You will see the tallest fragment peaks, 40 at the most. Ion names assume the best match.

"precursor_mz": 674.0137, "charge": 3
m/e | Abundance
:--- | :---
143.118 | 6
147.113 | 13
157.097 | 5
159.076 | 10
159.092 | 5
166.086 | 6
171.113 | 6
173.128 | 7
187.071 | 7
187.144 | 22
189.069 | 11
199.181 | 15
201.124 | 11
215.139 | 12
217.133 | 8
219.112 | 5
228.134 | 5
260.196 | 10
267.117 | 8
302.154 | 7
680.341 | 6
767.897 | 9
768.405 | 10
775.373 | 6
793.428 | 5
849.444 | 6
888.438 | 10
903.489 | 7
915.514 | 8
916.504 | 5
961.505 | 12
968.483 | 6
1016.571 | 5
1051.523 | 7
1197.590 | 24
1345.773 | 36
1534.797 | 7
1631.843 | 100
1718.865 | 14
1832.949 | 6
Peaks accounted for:
mz,ion
147.11,y1
968.48,y8
1534.80,y13
767.90,y13^2
1631.84,y14
1718.87,y15
189.07,b2
302.15,b3
768.41,y13^2 isotope
Top candidate: MGLSPPEVIQGYELAC[Carbamidomethyl]KK
Certainty: 0.90
Elemental formula: C89H146N22O27S2 | Error: +1.2 ppm | Explained intensity: 38% | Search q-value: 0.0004 | Protein: T-complex protein 1 subunit theta (NEMVEDRAFT_v1g244189, A7SBU6) | Residues: 120-137 | Residues the ladder does not order: M1-G2, P6-Q10, G11-K17

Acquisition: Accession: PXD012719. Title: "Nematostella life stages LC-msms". Organism of origin: Nematostella vectensis. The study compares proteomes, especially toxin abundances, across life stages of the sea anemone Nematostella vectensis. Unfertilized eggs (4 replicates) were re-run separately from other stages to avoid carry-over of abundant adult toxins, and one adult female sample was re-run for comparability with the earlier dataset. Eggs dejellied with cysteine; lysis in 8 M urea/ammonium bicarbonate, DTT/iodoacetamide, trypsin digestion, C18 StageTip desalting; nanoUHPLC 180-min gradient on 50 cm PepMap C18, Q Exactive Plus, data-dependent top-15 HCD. Enzyme used for proteolysis: trypsin. Fragment peaks have been charge-reduced to 1+ wherever their charge could be determined.